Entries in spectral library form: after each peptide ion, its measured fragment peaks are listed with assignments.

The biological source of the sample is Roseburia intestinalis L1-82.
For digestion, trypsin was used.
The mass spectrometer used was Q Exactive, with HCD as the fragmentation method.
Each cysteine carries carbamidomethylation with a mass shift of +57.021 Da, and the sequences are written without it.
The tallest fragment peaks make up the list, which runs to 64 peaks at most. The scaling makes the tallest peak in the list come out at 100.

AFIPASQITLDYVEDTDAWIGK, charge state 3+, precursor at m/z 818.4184
(169.10 15) "internal-PA"
(169.13 9)
(171.11 8) "internal-IG"
(175.12 11)
(185.13 11)
(186.12 13) "y2-H2O"
(187.14 14) "internal-IT-CO"
(191.12 70) "a2"
(197.13 12) "internal-IT-H2O"
(201.12 18) "internal-LD-CO"
(204.13 58) "y2"
(215.14 15) "internal-IT"
(216.10 14) "internal-SQ"
(217.08 9) "internal-DT"
(219.11 100) "b2"
(229.12 22) "internal-LD"
(234.14 8)
(235.14 10)
(242.15 11) "internal-QI"
(243.13 12)
(245.08 7) "internal-ED"
(251.10 13) "internal-DY-CO"
(256.13 11) "internal-PAS"
(279.10 9) "internal-DY"
(288.12 10) "internal-TDA"
(298.21 10)
(317.22 37) "y3"
(330.17 11) "internal-TLD"
(332.20 15) "b3"
(366.18 16)
(369.22 9)
(369.25 8)
(384.19 41) "internal-PASQ"
(403.14 9) "internal-DTDA"
(425.24 11)
(443.14 9)
(469.28 7)
(497.27 26) "internal-PASQI"
(503.30 18) "y4"
(532.19 7)
(574.33 15) "y5"
(580.31 14)
(596.20 7)
(598.32 9) "internal-PASQIT"
(658.38 26)
(689.36 13) "y6"
(690.37 16)
(693.39 8)
(715.37 8) "b7"
(718.27 8)
(789.43 16)
(790.41 13) "y7"
(826.43 37)
(828.46 9) "b8"
(905.44 23) "y8"
(981.40 15)
(989.49 11)
(1034.48 34) "y9"
(1067.55 8)
(1068.64 12)
(1128.46 8)
(1133.54 15) "y10"
(1157.62 7) "b11"
(1411.62 8)
Probability correct: 0.99

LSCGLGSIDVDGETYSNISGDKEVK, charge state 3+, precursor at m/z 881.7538
(187.11 7)
(196.14 6)
(197.13 11)
(200.14 6)
(201.12 16) "b2"
(214.08 9)
(214.15 18)
(218.06 21)
(229.12 7)
(235.11 7)
(235.12 6)
(240.13 10) "internal-LGS-H2O"
(242.15 6)
(246.18 13) "y2"
(248.07 7)
(258.14 7) "internal-LGS"
(298.15 6)
(303.15 6)
(305.09 19) "internal-SCG"
(315.18 9)
(316.15 9) "internal-SID"
(322.19 100)
(327.17 6)
(331.14 23) "internal-CGL"
(339.17 7)
(343.14 18) "b3-H2O"
(357.21 7) "y3-H2O"
(373.17 15) "internal-DKE"
(390.18 12) "a4"
(400.16 8) "b4-H2O"
(418.17 15) "b4"
(459.22 9)
(472.24 7) "internal-DKEV"
(487.22 8)
(503.26 11)
(503.32 19) "y4"
(616.29 7)
(673.29 6)
(675.37 12) "y6"
(724.36 8)
(762.40 34) "y7"
(763.87 7) "y14²⁺"
(821.39 7) "y15²⁺"
(869.47 9)
(875.49 8) "y8"
(876.45 8)
(913.97 21)
(928.43 10) "y17²⁺"
(958.47 55)
(978.02 6)
(985.47 8)
(989.53 10) "y9"
(1028.49 6) "y19²⁺"
(1057.00 18) "y20²⁺"
(1057.50 26) "y20²⁺ M+1"
(1076.56 23) "y10"
(1086.57 9)
(1142.05 10) "y22²⁺"
(1239.62 14) "y11"
(1340.67 16) "y12"
(1505.76 10)
(1526.73 15) "y14"
(1641.76 16) "y15"
(1856.86 7)
Probability correct: 0.99

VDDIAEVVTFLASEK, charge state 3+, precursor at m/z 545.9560
(120.08 75) "imm. F"
(129.10 18) "y1-H2O"
(130.09 5) "y1-NH3"
(133.09 54)
(134.99 10)
(143.12 4)
(147.11 20) "y1"
(150.99 11)
(157.13 5) "internal-IA-CO"
(169.10 12)
(171.15 14)
(173.09 4) "y3-H2O²⁺"
(173.13 15) "internal-VT-CO"
(177.11 12)
(182.96 9)
(183.11 5) "internal-VT-H2O"
(184.98 32)
(185.13 16) "internal-IA"
(187.11 13) "a2"
(201.09 36) "internal-AE"
(201.12 40) "internal-VT"
(215.10 17) "b2"
(217.08 9) "internal-SE"
(219.11 5)
(221.13 42) "internal-TF-CO"
(229.12 16) "internal-DI"
(233.16 13) "internal-FL-CO"
(249.12 30) "internal-TF"
(258.14 13) "y2-H2O"
(261.16 8) "internal-FL"
(268.98 19)
(272.16 10) "internal-LAS"
(276.16 18) "y2"
(286.99 6)
(300.16 34) "internal-DIA"
(314.17 14) "internal-IAE"
(316.15 5)
(329.00 37)
(330.13 50) "b3"
(344.14 23) "internal-DDI"
(362.21 14) "internal-TFL"
(363.19 52) "y3"
(383.19 5)
(397.21 5)
(401.17 5)
(415.18 19) "internal-DDIA"
(415.22 4) "a4"
(416.22 12) "y4-H2O"
(429.20 12) "internal-DIAE"
(434.22 64) "y4"
(443.21 16) "b4"
(481.26 5)
(512.20 6)
(514.25 10) "b5"
(530.21 12)
(544.22 24)
(625.28 4) "b6-H2O"
(643.29 46) "b6"
(694.38 54) "y6"
(742.36 15) "b7"
(778.43 4)
(795.42 100) "y7"
(876.48 4) "y8-H2O"
(894.50 22) "y8"
Probability correct: 0.99